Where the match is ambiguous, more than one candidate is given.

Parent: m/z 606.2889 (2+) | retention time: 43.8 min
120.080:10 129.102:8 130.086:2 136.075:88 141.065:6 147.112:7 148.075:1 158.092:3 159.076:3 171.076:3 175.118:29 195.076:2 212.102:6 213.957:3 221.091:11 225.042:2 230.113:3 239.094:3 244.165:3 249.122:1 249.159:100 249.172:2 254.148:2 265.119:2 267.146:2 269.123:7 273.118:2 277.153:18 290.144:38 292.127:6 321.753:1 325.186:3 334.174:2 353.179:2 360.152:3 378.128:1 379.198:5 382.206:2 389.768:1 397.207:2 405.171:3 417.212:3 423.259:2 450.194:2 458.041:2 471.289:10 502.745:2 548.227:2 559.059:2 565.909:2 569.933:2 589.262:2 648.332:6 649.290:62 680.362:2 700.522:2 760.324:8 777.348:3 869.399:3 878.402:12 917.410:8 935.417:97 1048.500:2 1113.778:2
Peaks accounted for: 175.12 y1, 290.14 y2, 405.17 y3, 649.29 y5, 777.35 y6, 878.40 y7, 935.42 y8, 1048.50 y9, 277.15 b2, 334.17 b3, 158.09 y1-NH3, 273.12 y2-NH3, 760.32 y6-NH3, 917.41 y8-H2O, 417.21 b4-H2O, 249.16 a2, 141.07 internal GT-H2O, 159.08 internal GT, 212.10 internal TQ-H2O, 230.11 internal TQ, 360.15 internal PFD, 378.13 internal FDD, 120.08 F immonium, 136.08 Y immonium
Match: YIGTQPFDDR
Probability: 99%
Modified residues: none | Molecular formula: C54H78N14O18 | Calculated mass: 1210.5619 Da | Intensity explained: 81% | Backbone bonds with an ion: 8 of 9 | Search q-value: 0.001 | Taxon: Saccharomyces cerevisiae | Precursor neutral mass: 1210.563 Da | Order taken from the database: P6-F7

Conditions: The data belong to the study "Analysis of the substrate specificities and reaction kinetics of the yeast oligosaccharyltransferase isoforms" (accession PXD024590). This one is from Saccharomyces cerevisiae. The study compares the two isoforms of the yeast oligosaccharyltransferase complex, containing either Ost3p or Ost6p, purified from engineered strains that express only one isoform. Mass spectrometry of the purified complexes measured glycosylation site occupancy (after EndoH treatment) and site-specific glycan profiles on the complex glycoproteins Stt3p, Wbp1p and Ost1p. Kinetic assays with synthetic peptides and lipid-linked oligosaccharides were done separately by UPLC. Experimental condition: strain: BY4742 derivative; material: purified oligosaccharyltransferase complex; genotype: OST3 complex only (ost6 deletion, OST3 overexpression, OST4-1D4 tag); extract: tryptic peptides, EndoH deglycosylated. Digestion: trypsin. Tandem mass spectra were obtained on Q Exactive by means of HCD fragmentation.